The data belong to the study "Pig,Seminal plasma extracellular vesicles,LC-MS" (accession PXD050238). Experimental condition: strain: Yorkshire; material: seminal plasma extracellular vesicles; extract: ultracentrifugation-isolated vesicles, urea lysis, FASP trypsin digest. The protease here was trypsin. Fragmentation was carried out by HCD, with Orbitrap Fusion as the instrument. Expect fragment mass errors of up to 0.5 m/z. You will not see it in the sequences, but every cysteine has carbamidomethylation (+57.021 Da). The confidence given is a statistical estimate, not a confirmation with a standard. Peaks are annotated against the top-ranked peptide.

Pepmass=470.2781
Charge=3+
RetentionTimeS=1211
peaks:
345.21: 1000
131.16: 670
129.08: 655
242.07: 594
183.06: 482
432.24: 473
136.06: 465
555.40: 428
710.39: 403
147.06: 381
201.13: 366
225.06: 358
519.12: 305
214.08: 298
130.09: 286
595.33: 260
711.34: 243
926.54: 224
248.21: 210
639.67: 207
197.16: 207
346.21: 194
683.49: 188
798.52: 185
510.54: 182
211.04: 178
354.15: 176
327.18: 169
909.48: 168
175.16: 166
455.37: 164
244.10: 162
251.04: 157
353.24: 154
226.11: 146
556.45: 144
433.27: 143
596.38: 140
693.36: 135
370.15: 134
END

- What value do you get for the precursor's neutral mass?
  A neutral mass of 1407.812 Da follows from (m/z − 1.00728) × 3.

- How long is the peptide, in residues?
  Residue count: 12.

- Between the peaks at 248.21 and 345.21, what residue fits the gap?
  With a residue mass of 97.05, proline (P) matches the gap of 97.00.

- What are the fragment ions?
  147.06 -> y1, 248.21 -> y2, 345.21 -> y3, 555.40 -> y5, 683.49 -> y6, 798.52 -> y7, 926.54 -> y8, 242.07 -> b2, 129.08 -> y1-H2O, 214.08 -> a2, 327.18 -> y3-H2O or a3, 556.45 -> y5 isotope

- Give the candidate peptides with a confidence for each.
    IQLQQDKPLPTK [confident]

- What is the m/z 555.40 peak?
  Peak at m/z 555.40, assigned y5: the last 5 residues (PLPTK), charge 1+.

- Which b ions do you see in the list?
  b2.